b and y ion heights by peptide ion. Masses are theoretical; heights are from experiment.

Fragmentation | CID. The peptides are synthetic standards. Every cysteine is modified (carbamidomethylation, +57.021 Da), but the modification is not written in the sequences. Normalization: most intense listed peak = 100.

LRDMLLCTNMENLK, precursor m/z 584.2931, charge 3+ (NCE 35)
  mz:187.624 int:9 = y3++
  mz:260.197 int:9 = y2
  mz:315.176 int:4 = b5++
  mz:317.665 int:4 = y5++
  mz:371.718 int:40 = b6++
  mz:374.240 int:29 = y3
  mz:385.219 int:7 = b3
  mz:425.210 int:40 = y7++
  mz:451.733 int:78 = b7++
  mz:502.257 int:40 = b8++
  mz:503.282 int:69 = y4
  mz:505.226 int:100 = y8++
  mz:516.260 int:9 = b4
  mz:559.278 int:58 = b9++
  mz:561.768 int:53 = y9++
  mz:618.310 int:7 = y10++
  mz:624.799 int:58 = b10++
  mz:629.344 int:64 = b5
  mz:634.323 int:60 = y5
  mz:683.830 int:7 = y11++
  mz:689.320 int:27 = b11++
  mz:741.344 int:9 = y12++
  mz:742.428 int:98 = b6
  mz:746.341 int:22 = b12++
  mz:748.366 int:73 = y6
  mz:802.883 int:27 = b13++
  mz:819.394 int:4 = y13++
  mz:849.413 int:87 = y7
  mz:902.459 int:24 = b7
  mz:1003.506 int:9 = b8
  mz:1009.444 int:42 = y8

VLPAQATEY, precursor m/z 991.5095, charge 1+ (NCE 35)
  mz:509.308 int:3 = b5
  mz:580.345 int:16 = b6
  mz:611.267 int:5 = y5
  mz:681.393 int:8 = b7
  mz:779.357 int:100 = y7
  mz:810.436 int:44 = b8

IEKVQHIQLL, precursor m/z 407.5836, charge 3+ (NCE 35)
  mz:132.102 int:7 = y1
  mz:243.134 int:4 = b2
  mz:245.186 int:5 = y2
  mz:368.211 int:1 = b6++
  mz:371.229 int:1 = b3
  mz:424.753 int:5 = b7++
  mz:488.782 int:46 = b8++
  mz:489.808 int:6 = y8++
  mz:545.324 int:100 = b9++
  mz:554.330 int:8 = y9++
  mz:848.499 int:2 = b7

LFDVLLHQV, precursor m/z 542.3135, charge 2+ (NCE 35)
  mz:246.145 int:6 = y2
  mz:261.160 int:28 = b2
  mz:376.187 int:26 = b3
  mz:383.204 int:52 = y3
  mz:412.237 int:3 = y7++
  mz:419.745 int:2 = b7++
  mz:475.255 int:30 = b4
  mz:483.774 int:53 = b8++
  mz:485.771 int:10 = y8++
  mz:496.288 int:69 = y4
  mz:588.339 int:38 = b5
  mz:609.372 int:53 = y5
  mz:701.423 int:37 = b6
  mz:708.440 int:21 = y6
  mz:823.467 int:100 = y7
  mz:838.482 int:22 = b7
  mz:966.541 int:8 = b8
  mz:970.536 int:5 = y8

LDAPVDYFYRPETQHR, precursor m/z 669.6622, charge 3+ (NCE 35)
  mz:229.118 int:10 = b2
  mz:300.155 int:7 = b3
  mz:312.178 int:3 = y2
  mz:384.193 int:1 = y6++
  mz:397.208 int:2 = b4
  mz:440.236 int:1 = y3
  mz:462.244 int:7 = y7++
  mz:496.277 int:2 = b5
  mz:541.284 int:3 = y4
  mz:543.776 int:8 = y8++
  mz:611.304 int:5 = b6
  mz:617.310 int:14 = y9++
  mz:620.803 int:5 = b10++
  mz:698.841 int:16 = y10++
  mz:756.355 int:23 = y11++
  mz:767.379 int:6 = y6
  mz:774.367 int:2 = b7
  mz:805.889 int:26 = y12++
  mz:854.416 int:100 = y13++
  mz:889.934 int:52 = y14++
  mz:916.934 int:2 = b15++
  mz:921.435 int:2 = b8
  mz:947.448 int:17 = y15++

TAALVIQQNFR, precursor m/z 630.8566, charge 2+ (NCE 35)
  mz:244.129 int:14 = b3
  mz:322.187 int:12 = y2
  mz:357.213 int:21 = b4
  mz:436.230 int:26 = y3
  mz:452.754 int:2 = y7++
  mz:456.282 int:48 = b5
  mz:509.296 int:9 = y8++
  mz:544.814 int:20 = y9++
  mz:564.289 int:31 = y4
  mz:569.366 int:28 = b6
  mz:580.333 int:1 = y10++
  mz:692.347 int:58 = y5
  mz:697.424 int:15 = b7
  mz:805.432 int:100 = y6
  mz:825.483 int:15 = b8
  mz:904.500 int:45 = y7
  mz:939.526 int:8 = b9
  mz:1017.584 int:7 = y8
  mz:1086.594 int:8 = b10
  mz:1088.621 int:4 = y9

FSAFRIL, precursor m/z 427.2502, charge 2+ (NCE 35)
  mz:132.102 int:2 = y1
  mz:235.108 int:39 = b2
  mz:245.186 int:2 = y2
  mz:306.145 int:4 = b3
  mz:310.200 int:4 = y5++
  mz:353.716 int:1 = y6++
  mz:361.703 int:7 = b6++
  mz:401.287 int:9 = y3
  mz:453.213 int:2 = b4
  mz:548.355 int:30 = y4
  mz:609.314 int:4 = b5
  mz:619.393 int:100 = y5
  mz:706.425 int:18 = y6
  mz:722.398 int:8 = b6

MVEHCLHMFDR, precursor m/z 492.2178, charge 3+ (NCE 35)
  mz:175.119 int:4 = y1
  mz:231.116 int:9 = b2
  mz:249.112 int:2 = b4++
  mz:353.160 int:5 = y5++
  mz:360.159 int:3 = b3
  mz:409.703 int:19 = y6++
  mz:437.214 int:10 = y3
  mz:454.199 int:18 = b7++
  mz:519.720 int:4 = b8++
  mz:558.247 int:46 = y8++
  mz:568.255 int:18 = y4
  mz:622.769 int:100 = y9++
  mz:650.767 int:16 = b10++
  mz:672.303 int:49 = y10++
  mz:705.314 int:7 = y5
  mz:770.332 int:4 = b6
  mz:818.398 int:2 = y6
  mz:978.428 int:5 = y7

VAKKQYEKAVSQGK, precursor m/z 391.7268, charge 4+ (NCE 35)
  mz:143.106 int:1 = b4+++
  mz:171.113 int:2 = b2
  mz:419.225 int:7 = y4
  mz:422.566 int:1 = y11+++
  mz:473.265 int:2 = b13+++
  mz:488.944 int:100 = y13+++
  mz:505.269 int:3 = y9++
  mz:518.293 int:2 = y5
  mz:523.803 int:2 = b9++
  mz:589.330 int:3 = y6
  mz:633.346 int:4 = y11++

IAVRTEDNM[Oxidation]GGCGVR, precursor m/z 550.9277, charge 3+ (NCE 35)
  mz:175.119 int:5 = y1
  mz:185.128 int:10 = b2
  mz:246.123 int:2 = y4++
  mz:274.187 int:3 = y2
  mz:284.197 int:3 = b3
  mz:303.145 int:3 = y6++
  mz:331.209 int:11 = y3
  mz:376.663 int:13 = y7++
  mz:393.211 int:3 = b7++
  mz:433.684 int:11 = y8++
  mz:440.298 int:3 = b4
  mz:450.233 int:10 = b8++
  mz:491.239 int:19 = y4
  mz:523.750 int:100 = b9++
  mz:541.346 int:36 = b5
  mz:580.772 int:5 = b11++
  mz:605.282 int:57 = y6
  mz:606.243 int:21 = y11++
  mz:660.787 int:5 = b12++
  mz:670.388 int:6 = b6
  mz:684.293 int:21 = y12++
  mz:689.298 int:3 = b13++
  mz:733.827 int:95 = y13++
  mz:738.832 int:5 = b14++
  mz:752.318 int:10 = y7
  mz:769.346 int:33 = y14++
  mz:785.415 int:8 = b7
  mz:866.361 int:2 = y8
  mz:899.458 int:8 = b8

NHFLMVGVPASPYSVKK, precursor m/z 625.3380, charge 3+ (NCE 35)
  mz:252.109 int:6 = b2
  mz:256.634 int:4 = b4++
  mz:275.208 int:1 = y2
  mz:361.216 int:3 = y6++
  mz:399.178 int:4 = b3
  mz:400.200 int:9 = b7++
  mz:404.732 int:4 = y7++
  mz:440.250 int:1 = y8++
  mz:449.734 int:7 = b8++
  mz:488.777 int:100 = y9++
  mz:498.260 int:3 = b9++
  mz:512.262 int:5 = b4
  mz:533.779 int:3 = b10++
  mz:538.311 int:4 = y10++
  mz:566.822 int:5 = y11++
  mz:616.356 int:17 = y12++
  mz:643.302 int:4 = b5
  mz:681.876 int:5 = y13++
  mz:707.353 int:1 = b13++
  mz:721.424 int:14 = y6
  mz:738.418 int:15 = y14++
  mz:742.370 int:9 = b6
  mz:750.869 int:1 = b14++
  mz:799.392 int:50 = b7
  mz:800.403 int:24 = b15++
  mz:808.456 int:14 = y7
  mz:811.952 int:47 = y15++
  mz:864.451 int:3 = b16++
  mz:879.493 int:10 = y8
  mz:880.482 int:8 = y16++
  mz:898.460 int:66 = b8
  mz:976.546 int:76 = y9
  mz:1132.636 int:1 = y11

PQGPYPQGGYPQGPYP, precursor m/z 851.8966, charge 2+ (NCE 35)
  mz:376.187 int:2 = y3
  mz:433.208 int:6 = y4
  mz:543.256 int:35 = b5
  mz:640.309 int:1 = b6
  mz:658.320 int:71 = y6
  mz:768.367 int:12 = b7
  mz:821.383 int:7 = y7
  mz:825.389 int:5 = b8
  mz:878.404 int:3 = y8
  mz:882.410 int:5 = b9
  mz:935.426 int:8 = y9
  mz:1045.474 int:100 = b10
  mz:1142.526 int:2 = b11
  mz:1160.537 int:21 = y11
  mz:1270.585 int:18 = b12
  mz:1327.607 int:7 = b13
  mz:1587.723 int:3 = b15

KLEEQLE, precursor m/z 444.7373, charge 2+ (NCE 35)
  mz:148.060 int:31 = y1
  mz:242.186 int:5 = b2
  mz:261.145 int:26 = y2
  mz:314.669 int:2 = b5++
  mz:371.229 int:32 = b3
  mz:389.203 int:5 = y3
  mz:500.271 int:11 = b4
  mz:518.246 int:13 = y4
  mz:628.330 int:39 = b5
  mz:647.288 int:6 = y5
  mz:741.414 int:100 = b6